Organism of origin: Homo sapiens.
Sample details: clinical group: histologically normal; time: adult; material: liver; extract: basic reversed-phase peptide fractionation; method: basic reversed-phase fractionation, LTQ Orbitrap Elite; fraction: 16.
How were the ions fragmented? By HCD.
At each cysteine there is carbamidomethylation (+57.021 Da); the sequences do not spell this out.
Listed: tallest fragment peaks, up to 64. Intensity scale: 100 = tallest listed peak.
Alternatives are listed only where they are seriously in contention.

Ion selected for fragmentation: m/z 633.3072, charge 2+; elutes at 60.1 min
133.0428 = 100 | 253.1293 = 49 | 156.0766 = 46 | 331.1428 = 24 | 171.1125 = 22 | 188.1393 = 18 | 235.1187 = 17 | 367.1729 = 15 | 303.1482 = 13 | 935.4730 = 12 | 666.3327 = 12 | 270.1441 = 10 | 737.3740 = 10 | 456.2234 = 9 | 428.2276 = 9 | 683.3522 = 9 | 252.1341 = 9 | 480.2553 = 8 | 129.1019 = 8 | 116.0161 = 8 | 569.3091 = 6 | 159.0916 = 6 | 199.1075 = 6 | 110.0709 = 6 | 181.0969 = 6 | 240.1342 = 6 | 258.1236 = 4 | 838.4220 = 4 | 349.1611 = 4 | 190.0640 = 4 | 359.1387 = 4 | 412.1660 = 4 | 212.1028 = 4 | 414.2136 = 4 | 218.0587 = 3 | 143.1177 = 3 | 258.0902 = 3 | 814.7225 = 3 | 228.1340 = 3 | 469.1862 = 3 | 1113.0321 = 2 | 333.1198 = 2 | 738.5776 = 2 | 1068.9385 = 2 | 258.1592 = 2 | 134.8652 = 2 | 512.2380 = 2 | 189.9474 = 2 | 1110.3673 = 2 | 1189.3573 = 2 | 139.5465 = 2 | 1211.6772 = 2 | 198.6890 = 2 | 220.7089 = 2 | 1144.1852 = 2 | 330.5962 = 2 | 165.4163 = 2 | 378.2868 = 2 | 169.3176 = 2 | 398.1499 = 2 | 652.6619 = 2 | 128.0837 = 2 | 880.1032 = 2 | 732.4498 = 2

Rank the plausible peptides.
LGCPTAWINPH
Conf.: 99%

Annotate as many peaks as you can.
156.08 y1, 253.13 y2, 367.17 y3, 480.26 y4, 666.33 y5, 737.37 y6, 838.42 y7, 935.47 y8, 171.11 b2, 331.14 b3, 235.12 y2-H2O, 349.16 y3-H2O, 143.12 a2, 303.15 a3, 181.10 int PT-H2O, 190.06 int GC-CO, 199.11 int PT, 212.10 int NP, 218.06 int GC, 228.13 int IN, 252.13 int PTA-H2O, 258.09 int CP, 258.12 int AW, 270.14 int PTA, 359.14 int CPT, 414.21 int WIN, 456.22 int PTAW, 569.31 int PTAWI, 683.35 int PTAWIN, 110.07 H immonium, 133.04 C(cam) immonium, 159.09 W immonium